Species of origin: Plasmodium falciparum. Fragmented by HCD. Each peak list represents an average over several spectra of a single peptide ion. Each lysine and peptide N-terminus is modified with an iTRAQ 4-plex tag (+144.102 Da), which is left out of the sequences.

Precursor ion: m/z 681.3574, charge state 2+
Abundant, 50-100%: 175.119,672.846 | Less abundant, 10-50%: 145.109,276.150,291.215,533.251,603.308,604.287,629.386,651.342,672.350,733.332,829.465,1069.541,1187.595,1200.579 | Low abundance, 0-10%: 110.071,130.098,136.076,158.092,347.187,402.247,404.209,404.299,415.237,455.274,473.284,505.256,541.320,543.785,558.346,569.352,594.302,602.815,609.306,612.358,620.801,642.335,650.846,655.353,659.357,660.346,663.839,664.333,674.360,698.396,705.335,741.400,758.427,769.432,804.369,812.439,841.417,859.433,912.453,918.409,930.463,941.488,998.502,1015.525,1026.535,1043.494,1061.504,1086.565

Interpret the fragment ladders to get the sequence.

The precursor is at m/z 681.3574, its charge is 2+, and its neutral mass is 1360.700 Da.

Beginning at water plus a proton (19.018), read the y ions from the C-terminus:
y1 175.119: +156.101 = R
y(n) 558.346: +383.227 = residues left unassigned
y(n) 629.386: +71.040 = A
y(n) 758.427: +129.041 = E
y(n) 829.465: +71.038 = A
y(n) 1015.525: +186.060 = a gap that fits W, or A + D, or E + G (order open)
y(n) 1086.565: +71.040 = A
How far from the last y ion to MH+? 275.14 = M with the terminal +144.10

b ladder as read from the N-terminus, with a proton (1.007) as the base:
b1 276.150: +275.143 = M with the terminal +144.10
b2 347.187: +71.037 = A
b3 404.209: +57.022 = G
b4 533.251: +129.042 = E
b5 604.287: +71.036 = A
b6 733.332: +129.045 = E
b7 804.369: +71.037 = A
b8 918.409: +114.040 = N
b10 1187.595: +269.186 = a gap that fits L/I + R (order open)
Delta mass, final b ion to full peptide (MH+ minus water): 156.10 = R

The steps fix MAGEAEAN[269.186]R, where a mass stands for residues that they leave open.

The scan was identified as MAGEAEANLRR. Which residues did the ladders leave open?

The gap of 269.186 is LR, calculated 269.185.
The whole peptide comes to 1360.700 Da, against 1360.700 measured.

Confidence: 99%
Identified fragments: {"intact tag": 145.109, "y1-NH3": 158.092, "y1": 175.119, "b1": 276.150, "b2": 347.187, "b3": 404.209, "y7++": 415.237, "int. ANLR": 455.274, "a4": 505.256, "b4": 533.251, "y4-NH3": 541.320, "y10++": 543.785, "y4": 558.346, "b10++": 594.302, "b5": 604.287, "y5-NH3": 612.358, "y5": 629.386, "p-H2O++": 672.350, "p-NH3++": 672.846, "a6": 705.335, "b6": 733.332, "y6-NH3": 741.400, "y6": 758.427, "b7": 804.369, "y7-NH3": 812.439, "y7": 829.465, "b8": 918.409, "y8-NH3": 941.488, "y9-NH3": 998.502, "y9": 1015.525, "y10-NH3": 1069.541, "y10": 1086.565, "b10": 1187.595}